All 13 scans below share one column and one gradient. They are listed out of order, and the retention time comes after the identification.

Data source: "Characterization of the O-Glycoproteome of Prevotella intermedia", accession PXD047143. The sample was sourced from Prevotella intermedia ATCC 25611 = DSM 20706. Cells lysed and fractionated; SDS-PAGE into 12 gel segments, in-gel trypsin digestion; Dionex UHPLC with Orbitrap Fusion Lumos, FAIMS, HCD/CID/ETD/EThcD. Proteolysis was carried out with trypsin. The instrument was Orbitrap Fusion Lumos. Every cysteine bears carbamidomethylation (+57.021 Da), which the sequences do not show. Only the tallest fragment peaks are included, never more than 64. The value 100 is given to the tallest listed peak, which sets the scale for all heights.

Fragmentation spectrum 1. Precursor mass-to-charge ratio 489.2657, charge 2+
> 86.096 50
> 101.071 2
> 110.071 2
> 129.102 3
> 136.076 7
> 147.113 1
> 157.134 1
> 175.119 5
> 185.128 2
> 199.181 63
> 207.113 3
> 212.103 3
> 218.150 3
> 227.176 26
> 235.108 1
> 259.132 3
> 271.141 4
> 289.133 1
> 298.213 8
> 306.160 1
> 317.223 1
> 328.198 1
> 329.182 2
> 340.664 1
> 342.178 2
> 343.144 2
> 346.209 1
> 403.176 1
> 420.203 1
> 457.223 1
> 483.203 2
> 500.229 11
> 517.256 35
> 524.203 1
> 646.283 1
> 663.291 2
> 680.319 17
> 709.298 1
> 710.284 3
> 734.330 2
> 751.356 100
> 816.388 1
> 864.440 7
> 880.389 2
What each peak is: 175.119 = y1 +R | 306.160 = y2 +M | 420.203 = y3 +N | 517.256 = y4 +P | 259.132 = y4++ | 680.319 = y5 +Y | 340.664 = y5++ | 751.356 = y6 +A | 864.440 = y7 +I | 227.176 = b2 +LI | 298.213 = b3 +A | 289.133 = y2-NH3 | 403.176 = y3-NH3 | 500.229 = y4-NH3 | 663.291 = y5-NH3 | 734.330 = y6-NH3 | 199.181 = a2 | 157.134 = internal-IA-CO | 185.128 = internal-IA | 207.113 = internal-AY-CO | 212.103 = internal-PN | 235.108 = internal-AY | 343.144 = internal-PNM | 86.096 = imm(L/I) | 136.076 = imm(Y)
Candidate sequences:
- LIAYPNMR: 99%
Eluted at 30.7 min

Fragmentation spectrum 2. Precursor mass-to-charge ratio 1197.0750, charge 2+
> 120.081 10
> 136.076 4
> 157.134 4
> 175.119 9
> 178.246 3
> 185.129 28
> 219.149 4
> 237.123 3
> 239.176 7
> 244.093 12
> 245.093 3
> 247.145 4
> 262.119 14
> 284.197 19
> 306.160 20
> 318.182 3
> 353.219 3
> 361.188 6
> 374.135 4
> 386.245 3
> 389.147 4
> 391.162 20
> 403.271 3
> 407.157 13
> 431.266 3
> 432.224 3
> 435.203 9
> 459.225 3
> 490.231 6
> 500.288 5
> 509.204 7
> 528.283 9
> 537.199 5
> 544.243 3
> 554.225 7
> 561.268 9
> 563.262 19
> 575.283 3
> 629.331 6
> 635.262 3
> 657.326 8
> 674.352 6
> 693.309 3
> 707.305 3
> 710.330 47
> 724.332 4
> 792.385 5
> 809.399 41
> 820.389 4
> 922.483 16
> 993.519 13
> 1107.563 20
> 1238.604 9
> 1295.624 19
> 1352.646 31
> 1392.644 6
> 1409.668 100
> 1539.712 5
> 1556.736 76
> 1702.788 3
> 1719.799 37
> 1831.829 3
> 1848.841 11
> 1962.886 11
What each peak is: 175.119 = y1 +R | 306.160 = y2 +M | 435.203 = y3 +E | 563.262 = y4 +Q | 710.330 = y5 +F | 809.399 = y6 +V | 922.483 = y7 +I | 993.519 = y8 +A | 1107.563 = y9 +N | 1238.604 = y10 +M | 1295.624 = y11 +G | 1352.646 = y12 +G | 1409.668 = y13 +G | 1556.736 = y14 +F | 1719.799 = y15 +Y | 1848.841 = y16 +E | 1962.886 = y17 +N | 185.129 = b2 +IA | 284.197 = b3 +V | 431.266 = b4 +F | 674.352 = b6 +NE | 693.309 = y5-NH3 | 1392.644 = y13-NH3 | 1539.712 = y14-NH3 | 1702.788 = y15-NH3 | 1831.829 = y16-NH3 | 528.283 = b5-NH3 | 657.326 = b6-NH3 | 820.389 = b7-NH3 | 157.134 = a2 | 403.271 = a4 | 219.149 = internal-VF-CO | 244.093 = internal-NE | 247.145 = internal-VF | 262.119 = internal-FN | 318.182 = internal-AVF | 361.188 = internal-VFN | 389.147 = internal-QEM | 391.162 = internal-FNE | 407.157 = internal-NEY | 432.224 = internal-AVFN | 490.231 = internal-VFNE | 554.225 = internal-FNEY | 120.081 = imm(F) | 136.076 = imm(Y)
Candidate sequences:
- IAVFNEYFGGGMNAIVFQEMR: 99%
Eluted at 56.5 min

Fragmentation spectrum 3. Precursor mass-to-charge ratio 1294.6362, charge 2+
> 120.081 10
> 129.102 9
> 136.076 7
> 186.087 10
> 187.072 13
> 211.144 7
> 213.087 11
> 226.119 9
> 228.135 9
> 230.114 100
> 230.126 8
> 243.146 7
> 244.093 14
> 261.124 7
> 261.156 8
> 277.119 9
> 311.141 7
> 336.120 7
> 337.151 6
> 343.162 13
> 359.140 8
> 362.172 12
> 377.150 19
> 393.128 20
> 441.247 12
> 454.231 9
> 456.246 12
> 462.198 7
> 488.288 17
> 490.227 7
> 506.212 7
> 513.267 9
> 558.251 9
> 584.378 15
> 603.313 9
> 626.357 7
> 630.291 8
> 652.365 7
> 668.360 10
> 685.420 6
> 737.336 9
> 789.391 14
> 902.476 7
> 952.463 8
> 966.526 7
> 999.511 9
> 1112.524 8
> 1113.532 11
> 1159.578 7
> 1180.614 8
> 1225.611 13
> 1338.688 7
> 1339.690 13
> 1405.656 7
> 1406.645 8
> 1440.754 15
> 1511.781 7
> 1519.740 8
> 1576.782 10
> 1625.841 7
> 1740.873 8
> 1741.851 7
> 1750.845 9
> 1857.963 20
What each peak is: 261.156 = y2 +NK | 490.227 = y4 +ND | 603.313 = y5 +L | 789.391 = y6 +W | 902.476 = y7 +L | 1159.578 = y9 +EQ | 1440.754 = y12 +PAL | 1511.781 = y13 +A | 1625.841 = y14 +N | 1740.873 = y15 +D | 186.087 = b2 +NA | 462.198 = b4 +FE | 129.102 = y1-H2O | 243.146 = y2-H2O | 630.291 = b6-H2O | 120.081 = imm(F)
Candidate sequences:
- NAFESVSLDNAPALEQLWLNDNK: 99%
Eluted at 55.0 min

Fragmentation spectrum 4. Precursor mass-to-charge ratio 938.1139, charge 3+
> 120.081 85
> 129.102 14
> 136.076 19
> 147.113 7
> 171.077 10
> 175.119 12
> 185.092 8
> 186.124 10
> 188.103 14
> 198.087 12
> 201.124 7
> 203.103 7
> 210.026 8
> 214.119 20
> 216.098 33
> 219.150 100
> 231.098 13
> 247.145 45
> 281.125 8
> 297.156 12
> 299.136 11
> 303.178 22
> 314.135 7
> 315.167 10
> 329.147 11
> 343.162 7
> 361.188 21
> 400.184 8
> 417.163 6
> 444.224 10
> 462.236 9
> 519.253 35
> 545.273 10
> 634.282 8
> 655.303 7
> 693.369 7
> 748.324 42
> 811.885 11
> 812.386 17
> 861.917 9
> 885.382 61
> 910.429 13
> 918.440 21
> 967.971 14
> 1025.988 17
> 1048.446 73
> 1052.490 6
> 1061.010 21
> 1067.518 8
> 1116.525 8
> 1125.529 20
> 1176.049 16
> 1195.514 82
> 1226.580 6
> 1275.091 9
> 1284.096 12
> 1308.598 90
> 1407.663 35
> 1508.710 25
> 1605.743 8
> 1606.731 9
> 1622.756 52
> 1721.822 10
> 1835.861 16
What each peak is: 175.119 = y1 +R | 303.178 = y2 +Q | 519.253 = y4 +SE | 634.282 = y5 +D | 748.324 = y6 +N | 885.382 = y7 +H | 1048.446 = y8 +Y | 1195.514 = y9 +F | 1308.598 = y10 +L | 1407.663 = y11 +V | 1508.710 = y12 +T | 1622.756 = y13 +N | 811.885 = y13++ | 1721.822 = y14 +V | 1835.861 = y15 +N | 918.440 = y15++ | 967.971 = y16++ +V | 1061.010 = y18++ +AD | 1125.529 = y19++ +E | 1176.049 = y20++ +T | 1226.580 = y21++ +T | 247.145 = b2 +FV | 361.188 = b3 +N | 462.236 = b4 +T | 1605.743 = y13-NH3 | 1052.490 = y18-NH3++ | 1116.525 = y19-H2O++ | 1275.091 = y22-NH3++ | 444.224 = b4-H2O | 545.273 = b5-H2O | 219.150 = a2 | 185.092 = internal-TT-H2O | 186.124 = internal-VN-CO | 188.103 = internal-NT-CO | 198.087 = internal-NT-H2O | 201.124 = internal-TV | 203.103 = internal-TT | 214.119 = internal-VN | 216.098 = internal-NT | 231.098 = internal-TE | 297.156 = internal-VNT-H2O | 315.167 = internal-VNT | 329.147 = internal-DVN | 400.184 = internal-ADVN | 417.163 = internal-TEAD | 120.081 = imm(F) | 136.076 = imm(Y) | 812.386 = y13++ iso1
Candidate sequences:
- FVNTTEADVNVNTVLFYHNDSEQR: 99%
Eluted at 42.6 min

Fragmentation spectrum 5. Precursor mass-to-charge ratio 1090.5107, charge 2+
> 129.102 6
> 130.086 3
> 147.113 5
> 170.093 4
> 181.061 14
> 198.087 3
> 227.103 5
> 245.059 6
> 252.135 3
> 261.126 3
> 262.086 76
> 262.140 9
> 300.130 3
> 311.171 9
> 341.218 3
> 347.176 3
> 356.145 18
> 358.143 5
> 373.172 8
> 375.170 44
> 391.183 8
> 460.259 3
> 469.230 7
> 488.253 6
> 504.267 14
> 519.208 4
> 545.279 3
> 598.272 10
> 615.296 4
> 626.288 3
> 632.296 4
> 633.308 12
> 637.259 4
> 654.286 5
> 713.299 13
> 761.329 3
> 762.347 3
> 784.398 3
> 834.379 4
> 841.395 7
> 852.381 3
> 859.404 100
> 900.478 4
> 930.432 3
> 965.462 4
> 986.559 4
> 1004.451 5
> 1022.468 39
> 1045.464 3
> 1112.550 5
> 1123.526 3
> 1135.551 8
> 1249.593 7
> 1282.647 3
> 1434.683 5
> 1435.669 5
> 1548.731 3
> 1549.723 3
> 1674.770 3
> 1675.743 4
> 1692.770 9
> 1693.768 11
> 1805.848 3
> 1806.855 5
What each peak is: 147.113 = y1 +K | 262.140 = y2 +D | 391.183 = y3 +E | 504.267 = y4 +I | 633.308 = y5 +E | 762.347 = y6 +E | 859.404 = y7 +P | 1022.468 = y8 +Y | 1135.551 = y9 +I | 1249.593 = y10 +N | 1434.683 = y12 +GQ | 1692.770 = y15 +GSN | 1805.848 = y16 +L | 262.086 = b2 +NM[+15.9949] | 375.170 = b3 +L | 488.253 = b4 +L | 545.279 = b5 +G | 1045.464 = b10 | 129.102 = y1-H2O | 130.086 = y1-NH3 | 373.172 = y3-H2O | 615.296 = y5-H2O | 841.395 = y7-H2O | 1004.451 = y8-H2O | 1674.770 = y15-H2O | 1675.743 = y15-NH3 | 198.087 = b2-CH4SO | 245.059 = b2-NH3 | 311.171 = b3-CH4SO | 358.143 = b3-NH3 | 347.176 = a3 | 460.259 = a4 | 227.103 = internal-PE | 261.126 = internal-M[+15.9949]L | 300.130 = internal-NGQ | 356.145 = internal-PEE | 469.230 = internal-PEEI | 519.208 = internal-YPEE | 598.272 = internal-PEEIE | 713.299 = internal-PEEIED | 1693.768 = y15 iso1 | 1806.855 = y16 iso1
Candidate sequences:
- NM[+15.9949]LLGSNGQNIYPEEIEDK: 99%
Eluted at 39.3 min

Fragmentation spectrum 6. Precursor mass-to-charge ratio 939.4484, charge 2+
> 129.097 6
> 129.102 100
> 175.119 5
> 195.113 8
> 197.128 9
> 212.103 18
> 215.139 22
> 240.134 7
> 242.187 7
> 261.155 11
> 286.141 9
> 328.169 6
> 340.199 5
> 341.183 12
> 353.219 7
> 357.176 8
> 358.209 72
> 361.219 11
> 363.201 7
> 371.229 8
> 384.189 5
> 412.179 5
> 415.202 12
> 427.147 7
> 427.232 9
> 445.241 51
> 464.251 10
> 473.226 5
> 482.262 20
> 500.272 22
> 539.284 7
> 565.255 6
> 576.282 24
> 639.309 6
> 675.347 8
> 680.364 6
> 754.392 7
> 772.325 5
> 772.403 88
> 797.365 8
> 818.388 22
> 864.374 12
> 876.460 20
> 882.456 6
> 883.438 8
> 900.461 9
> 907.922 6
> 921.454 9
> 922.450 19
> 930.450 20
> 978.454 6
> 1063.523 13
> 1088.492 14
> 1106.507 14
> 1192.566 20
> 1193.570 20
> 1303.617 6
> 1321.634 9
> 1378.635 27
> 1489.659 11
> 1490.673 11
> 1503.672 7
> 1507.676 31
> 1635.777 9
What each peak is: 261.155 = y2 +NK | 358.209 = y3 +P | 445.241 = y4 +S | 576.282 = y5 +M | 675.347 = y6 +V | 772.403 = y7 +P | 900.461 = y8 +Q | 1063.523 = y9 +Y | 1192.566 = y10 +E | 1378.635 = y12 +GE | 1507.676 = y13 +E | 1635.777 = y14 +K | 818.388 = y14++ | 371.229 = b3 +ELK | 500.272 = b4 +E | 1106.507 = b9 | 129.102 = y1-H2O | 340.199 = y3-H2O | 341.183 = y3-NH3 | 427.232 = y4-H2O | 754.392 = y7-H2O | 882.456 = y8-H2O | 883.438 = y8-NH3 | 1489.659 = y13-H2O | 353.219 = b3-H2O | 482.262 = b4-H2O | 539.284 = b5-H2O | 797.365 = b7-H2O | 1088.492 = b9-H2O | 1503.672 = b13-NH3 | 215.139 = a2 | 930.450 = parent-H2O++ | 197.128 = internal-PV | 212.103 = internal-PN | 242.187 = internal-LK | 328.169 = internal-PVM | 415.202 = internal-PVMS | 1193.570 = y10 iso1 | 1490.673 = y13-H2O iso1
Candidate sequences:
- ELKEGEEYQPVMSPNK: 99%
Eluted at 26.9 min

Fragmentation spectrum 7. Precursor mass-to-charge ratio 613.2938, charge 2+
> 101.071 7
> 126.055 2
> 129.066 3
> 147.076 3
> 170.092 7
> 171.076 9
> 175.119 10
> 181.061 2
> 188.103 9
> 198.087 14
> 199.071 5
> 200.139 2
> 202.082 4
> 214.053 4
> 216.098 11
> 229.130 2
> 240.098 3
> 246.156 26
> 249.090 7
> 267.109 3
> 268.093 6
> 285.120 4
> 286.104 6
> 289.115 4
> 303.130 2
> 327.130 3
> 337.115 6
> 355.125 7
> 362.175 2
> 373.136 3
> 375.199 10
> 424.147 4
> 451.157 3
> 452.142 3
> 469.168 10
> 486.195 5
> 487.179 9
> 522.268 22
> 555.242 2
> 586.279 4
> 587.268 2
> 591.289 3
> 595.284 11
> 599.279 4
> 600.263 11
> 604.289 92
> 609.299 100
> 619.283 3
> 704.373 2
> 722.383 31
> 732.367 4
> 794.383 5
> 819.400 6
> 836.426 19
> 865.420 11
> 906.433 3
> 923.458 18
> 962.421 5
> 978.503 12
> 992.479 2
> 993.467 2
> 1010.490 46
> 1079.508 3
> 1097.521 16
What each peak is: 175.119 = y1 +R | 246.156 = y2 +A | 375.199 = y3 +E | 522.268 = y4 +F | 609.299 = y5 +S | 722.383 = y6 +I | 836.426 = y7 +N | 923.458 = y8 +S | 1010.490 = y9 +S | 1097.521 = y10 +S | 216.098 = b2 +QS | 303.130 = b3 +S | 229.130 = y2-NH3 | 591.289 = y5-H2O | 704.373 = y6-H2O | 819.400 = y7-NH3 | 906.433 = y8-NH3 | 992.479 = y9-H2O | 993.467 = y9-NH3 | 1079.508 = y10-H2O | 198.087 = b2-H2O | 199.071 = b2-NH3 | 285.120 = b3-H2O | 286.104 = b3-NH3 | 373.136 = b4-NH3 | 486.195 = b5-H2O | 487.179 = b5-NH3 | 599.279 = b6-H2O | 600.263 = b6-NH3 | 962.421 = b9-H2O | 101.071 = a1 | 188.103 = a2 | 604.289 = parent-H2O++ | 202.082 = internal-SN | 289.115 = internal-SSN
Candidate sequences:
- QSSSNISFEAR: 99%
Eluted at 25.4 min

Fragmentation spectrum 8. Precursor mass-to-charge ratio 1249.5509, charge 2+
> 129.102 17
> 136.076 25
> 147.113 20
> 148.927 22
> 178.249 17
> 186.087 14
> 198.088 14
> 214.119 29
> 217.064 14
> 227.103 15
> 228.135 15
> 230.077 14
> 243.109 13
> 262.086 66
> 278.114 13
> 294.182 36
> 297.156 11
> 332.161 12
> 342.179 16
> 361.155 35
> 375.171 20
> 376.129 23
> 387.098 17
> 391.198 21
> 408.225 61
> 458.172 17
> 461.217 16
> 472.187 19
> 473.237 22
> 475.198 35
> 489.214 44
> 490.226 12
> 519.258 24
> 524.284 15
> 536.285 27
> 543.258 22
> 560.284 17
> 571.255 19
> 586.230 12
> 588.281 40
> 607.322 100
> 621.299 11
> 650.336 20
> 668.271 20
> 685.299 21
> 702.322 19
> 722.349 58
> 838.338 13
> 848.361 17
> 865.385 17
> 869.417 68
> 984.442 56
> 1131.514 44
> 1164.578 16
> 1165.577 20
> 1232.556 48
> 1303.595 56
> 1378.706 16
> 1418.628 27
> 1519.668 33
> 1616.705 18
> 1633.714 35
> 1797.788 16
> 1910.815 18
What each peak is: 147.113 = y1 +K | 294.182 = y2 +F | 408.225 = y3 +N | 536.285 = y4 +Q | 607.322 = y5 +A | 722.349 = y6 +D | 869.417 = y7 +F | 984.442 = y8 +D | 1131.514 = y9 +F | 1232.556 = y10 +T | 1303.595 = y11 +A | 1418.628 = y12 +D | 1519.668 = y13 +T | 1633.714 = y14 +N | 1910.815 = y16 +NY | 214.119 = b2 +VN | 361.155 = b3 +M[+15.9949] | 475.198 = b4 +N | 588.281 = b5 +L | 702.322 = b6 +N | 865.385 = b7 +Y | 129.102 = y1-H2O | 391.198 = y3-NH3 | 519.258 = y4-NH3 | 297.156 = b3-CH4SO | 458.172 = b4-NH3 | 524.284 = b5-CH4SO | 571.255 = b5-NH3 | 685.299 = b6-NH3 | 848.361 = b7-NH3 | 560.284 = a5 | 228.135 = internal-NL | 243.109 = internal-QN | 262.086 = internal-NM[+15.9949] | 278.114 = internal-NY | 342.179 = internal-NLN | 375.171 = internal-M[+15.9949]NL | 376.129 = internal-NM[+15.9949]N | 461.217 = internal-AQNF | 489.214 = internal-NM[+15.9949]NL | 136.076 = imm(Y)
Candidate sequences:
- VNM[+15.9949]NLNYNTDATFDFDAQNFK: 99%
Eluted at 44.5 min

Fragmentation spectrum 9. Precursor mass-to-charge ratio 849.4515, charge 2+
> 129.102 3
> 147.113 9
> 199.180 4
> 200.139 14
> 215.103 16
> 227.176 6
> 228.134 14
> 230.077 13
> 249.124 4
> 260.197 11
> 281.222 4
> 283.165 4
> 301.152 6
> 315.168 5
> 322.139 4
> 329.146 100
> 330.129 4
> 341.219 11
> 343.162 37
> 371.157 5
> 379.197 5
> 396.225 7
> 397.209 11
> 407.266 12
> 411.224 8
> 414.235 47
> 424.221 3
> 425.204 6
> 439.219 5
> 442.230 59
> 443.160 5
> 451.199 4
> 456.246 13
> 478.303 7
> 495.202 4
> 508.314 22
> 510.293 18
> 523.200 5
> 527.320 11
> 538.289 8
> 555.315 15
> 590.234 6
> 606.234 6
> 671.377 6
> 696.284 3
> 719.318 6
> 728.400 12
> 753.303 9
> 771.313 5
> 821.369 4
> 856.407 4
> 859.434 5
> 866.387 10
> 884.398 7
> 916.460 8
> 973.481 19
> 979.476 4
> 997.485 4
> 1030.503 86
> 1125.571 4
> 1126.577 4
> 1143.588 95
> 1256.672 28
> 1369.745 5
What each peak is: 147.113 = y1 +K | 260.197 = y2 +I | 407.266 = y3 +F | 508.314 = y4 +T | 671.377 = y5 +Y | 728.400 = y6 +G | 859.434 = y7 +M | 916.460 = y8 +G | 973.481 = y9 +G | 1030.503 = y10 +G | 1143.588 = y11 +I | 1256.672 = y12 +I | 1369.745 = y13 +L | 215.103 = b2 +VD | 329.146 = b3 +N | 442.230 = b4 +L | 555.315 = b5 +I | 129.102 = y1-H2O | 1125.571 = y11-H2O | 424.221 = b4-H2O | 425.204 = b4-NH3 | 538.289 = b5-NH3 | 301.152 = a3 | 414.235 = a4 | 527.320 = a5 | 199.180 = internal-LI-CO | 200.139 = internal-NL-CO | 227.176 = internal-LI | 228.134 = internal-NL | 230.077 = internal-DN | 249.124 = internal-TF | 322.139 = internal-GYT | 341.219 = internal-NLI | 343.162 = internal-DNL | 456.246 = internal-DNLI | 1126.577 = y11-H2O iso1
Candidate sequences:
- VDNLIIGGGMGYTFIK: 99%
Eluted at 49.6 min

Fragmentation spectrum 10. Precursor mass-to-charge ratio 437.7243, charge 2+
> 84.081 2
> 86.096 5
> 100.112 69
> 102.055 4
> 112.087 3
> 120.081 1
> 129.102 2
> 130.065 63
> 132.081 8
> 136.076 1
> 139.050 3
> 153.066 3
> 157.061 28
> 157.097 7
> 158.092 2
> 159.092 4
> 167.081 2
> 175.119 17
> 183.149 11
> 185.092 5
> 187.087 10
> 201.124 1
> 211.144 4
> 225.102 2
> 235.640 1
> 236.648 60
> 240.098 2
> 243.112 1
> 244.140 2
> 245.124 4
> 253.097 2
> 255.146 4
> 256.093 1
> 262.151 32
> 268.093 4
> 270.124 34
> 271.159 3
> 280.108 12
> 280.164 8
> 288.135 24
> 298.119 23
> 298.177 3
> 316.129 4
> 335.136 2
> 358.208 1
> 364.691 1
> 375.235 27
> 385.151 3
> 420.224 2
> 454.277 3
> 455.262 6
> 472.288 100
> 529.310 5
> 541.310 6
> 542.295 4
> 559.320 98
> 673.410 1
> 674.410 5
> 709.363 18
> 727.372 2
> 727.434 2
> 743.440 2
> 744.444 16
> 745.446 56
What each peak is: 175.119 = y1 +R | 262.151 = y2 +S | 375.235 = y3 +I | 472.288 = y4 +P | 236.648 = y4++ | 559.320 = y5 +S | 280.164 = y5++ | 316.129 = b2 +EW | 158.092 = y1-NH3 | 244.140 = y2-H2O | 245.124 = y2-NH3 | 358.208 = y3-NH3 | 454.277 = y4-H2O | 455.262 = y4-NH3 | 541.310 = y5-H2O | 542.295 = y5-NH3 | 271.159 = y5-H2O++ | 364.691 = y6-NH3++ | 298.119 = b2-H2O | 385.151 = b3-H2O | 102.055 = a1 | 288.135 = a2 | 157.097 = internal-SP-CO | 167.081 = internal-SP-H2O | 183.149 = internal-PI-CO | 185.092 = internal-SP | 201.124 = internal-IS | 211.144 = internal-PI | 298.177 = internal-SPI | 86.096 = imm(L/I) | 112.087 = imm(R-NH3) | 159.092 = imm(W)
Candidate sequences:
- EWSPISR: 99%
Eluted at 29.0 min

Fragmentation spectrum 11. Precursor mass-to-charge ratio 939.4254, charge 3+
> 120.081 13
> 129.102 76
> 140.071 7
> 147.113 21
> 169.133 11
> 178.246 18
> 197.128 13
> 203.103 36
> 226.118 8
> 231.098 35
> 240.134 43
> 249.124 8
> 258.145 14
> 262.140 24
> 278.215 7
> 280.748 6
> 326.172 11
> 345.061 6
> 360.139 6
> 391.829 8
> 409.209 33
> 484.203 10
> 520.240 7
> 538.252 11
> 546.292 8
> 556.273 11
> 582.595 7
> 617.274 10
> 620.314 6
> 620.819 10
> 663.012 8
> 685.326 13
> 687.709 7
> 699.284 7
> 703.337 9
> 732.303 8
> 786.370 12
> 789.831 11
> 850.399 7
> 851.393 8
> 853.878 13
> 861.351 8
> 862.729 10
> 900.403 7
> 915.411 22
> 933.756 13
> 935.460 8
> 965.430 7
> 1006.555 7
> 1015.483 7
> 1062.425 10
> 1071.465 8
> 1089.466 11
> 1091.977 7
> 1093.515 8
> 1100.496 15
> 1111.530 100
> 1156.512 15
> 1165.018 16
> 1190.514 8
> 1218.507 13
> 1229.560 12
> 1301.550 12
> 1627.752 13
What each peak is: 147.113 = y1 +K | 262.140 = y2 +D | 409.209 = y3 +F | 538.252 = y4 +E | 685.326 = y5 +F | 786.370 = y6 +T | 915.411 = y7 +E | 1111.530 = y9 +PV | 556.273 = y9++ | 620.314 = y10++ +K | 1100.496 = y18++ | 1165.018 = y19++ +E | 862.729 = y21+++ +EK | 231.098 = b2 +TE | 360.139 = b3 +E | 617.274 = b5 +KE | 732.303 = b6 +D | 861.351 = b7 +E | 1062.425 = b9 +SN | 1190.514 = b10 +K | 129.102 = y1-H2O | 520.240 = y4-H2O | 1093.515 = y9-H2O | 1091.977 = y18-NH3++ | 1156.512 = y19-NH3++ | 1301.550 = b11-H2O | 203.103 = a2 | 933.756 = parent-NH3+++ | 169.133 = internal-PV-CO | 197.128 = internal-PV | 240.134 = internal-EK-H2O | 249.124 = internal-TF | 258.145 = internal-EK | 326.172 = internal-PVE | 120.081 = imm(F)
Candidate sequences:
- TEEKEDESNKEEEKPVETFEFDK: 99%
Eluted at 26.1 min

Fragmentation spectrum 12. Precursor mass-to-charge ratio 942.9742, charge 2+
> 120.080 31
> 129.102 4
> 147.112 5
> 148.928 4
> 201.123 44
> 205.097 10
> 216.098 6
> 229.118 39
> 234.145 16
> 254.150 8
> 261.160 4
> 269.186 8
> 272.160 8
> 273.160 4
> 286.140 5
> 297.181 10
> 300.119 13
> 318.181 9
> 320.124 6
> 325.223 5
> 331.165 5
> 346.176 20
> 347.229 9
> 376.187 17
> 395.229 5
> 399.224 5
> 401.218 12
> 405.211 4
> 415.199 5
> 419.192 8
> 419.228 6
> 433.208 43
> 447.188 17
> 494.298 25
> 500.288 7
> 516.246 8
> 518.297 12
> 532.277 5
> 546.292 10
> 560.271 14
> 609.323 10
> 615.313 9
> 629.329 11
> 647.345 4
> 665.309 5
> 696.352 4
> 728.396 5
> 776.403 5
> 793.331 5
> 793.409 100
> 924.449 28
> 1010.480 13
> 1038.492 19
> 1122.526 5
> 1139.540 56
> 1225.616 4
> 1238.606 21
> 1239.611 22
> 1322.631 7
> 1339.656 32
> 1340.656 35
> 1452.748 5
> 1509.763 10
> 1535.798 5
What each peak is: 147.112 = y1 +K | 234.145 = y2 +S | 347.229 = y3 +L | 494.298 = y4 +F | 609.323 = y5 +D | 696.352 = y6 +S | 793.409 = y7 +P | 924.449 = y8 +M | 1038.492 = y9 +N | 1139.540 = y10 +T | 1238.606 = y11 +V | 1339.656 = y12 +T | 1452.748 = y13 +L | 1509.763 = y14 +G | 229.118 = b2 +DL | 376.187 = b3 +F | 433.208 = b4 +G | 546.292 = b5 +L | 647.345 = b6 +T | 129.102 = y1-H2O | 1322.631 = y12-NH3 | 415.199 = b4-H2O | 629.329 = b6-H2O | 728.396 = b7-H2O | 201.123 = a2 | 405.211 = a4 | 518.297 = a5 | 205.097 = internal-FG | 216.098 = internal-TN | 254.150 = internal-GLT-H2O | 261.160 = internal-LF | 272.160 = internal-GLT | 300.119 = internal-PSD | 318.181 = internal-LFG | 419.228 = internal-FGLT | 447.188 = internal-PSDF | 560.271 = internal-PSDFL | 120.080 = imm(F) | 1239.611 = y11 iso1 | 1340.656 = y12 iso1
Candidate sequences:
- DLFGLTVTNMPSDFLSK: 99%
Eluted at 59.7 min

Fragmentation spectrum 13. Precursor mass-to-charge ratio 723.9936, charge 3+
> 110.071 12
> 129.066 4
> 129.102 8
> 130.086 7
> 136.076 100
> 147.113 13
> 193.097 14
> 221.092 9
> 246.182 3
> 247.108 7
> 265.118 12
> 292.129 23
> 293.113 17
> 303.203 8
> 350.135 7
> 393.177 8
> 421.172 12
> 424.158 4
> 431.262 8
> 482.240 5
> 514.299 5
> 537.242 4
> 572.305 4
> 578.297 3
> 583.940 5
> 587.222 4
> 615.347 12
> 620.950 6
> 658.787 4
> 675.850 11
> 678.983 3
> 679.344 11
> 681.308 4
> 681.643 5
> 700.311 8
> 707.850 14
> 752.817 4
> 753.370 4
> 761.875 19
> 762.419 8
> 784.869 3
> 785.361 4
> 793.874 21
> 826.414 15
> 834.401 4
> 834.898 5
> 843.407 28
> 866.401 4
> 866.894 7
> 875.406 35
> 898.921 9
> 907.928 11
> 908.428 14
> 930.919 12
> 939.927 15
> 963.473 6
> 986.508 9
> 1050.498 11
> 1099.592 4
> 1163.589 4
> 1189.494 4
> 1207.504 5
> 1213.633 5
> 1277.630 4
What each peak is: 147.113 = y1 +K | 246.182 = y2 +V | 303.203 = y3 +G | 431.262 = y5 +GA | 578.297 = y6 +M[+15.9949] | 679.344 = y7 +T | 826.414 = y8 +F | 963.473 = y9 +H | 482.240 = y9++ | 1050.498 = y10 +S | 1163.589 = y11 +L | 1277.630 = y12 +N | 707.850 = y13++ +H | 793.874 = y15++ +GD | 875.406 = y16++ +Y | 939.927 = y17++ +E | 681.308 = y18+++ +Y | 700.311 = y19+++ +G | 129.066 = b2 +AG | 292.129 = b3 +Y | 421.172 = b4 +E | 1207.504 = b11 | 129.102 = y1-H2O | 130.086 = y1-NH3 | 514.299 = y6-CH4SO | 615.347 = y7-CH4SO | 762.419 = y8-CH4SO | 986.508 = y10-CH4SO | 1099.592 = y11-CH4SO | 1213.633 = y12-CH4SO | 675.850 = y13-CH4SO++ | 761.875 = y15-CH4SO++ | 784.869 = y15-H2O++ | 785.361 = y15-NH3++ | 843.407 = y16-CH4SO++ | 866.401 = y16-H2O++ | 866.894 = y16-NH3++ | 907.928 = y17-CH4SO++ | 930.919 = y17-H2O++ | 1189.494 = b11-H2O | 393.177 = a4 | 193.097 = internal-GY-CO | 221.092 = internal-GY | 265.118 = internal-YE-CO | 293.113 = internal-YE | 350.135 = internal-GYE | 424.158 = internal-GDHN | 110.071 = imm(H) | 136.076 = imm(Y) | 681.643 = y18+++ iso1 | 908.428 = y17-CH4SO++ iso1
Candidate sequences:
- AGYEYGDHNLSHFTM[+15.9949]GAGVK: 99%
Eluted at 28.8 min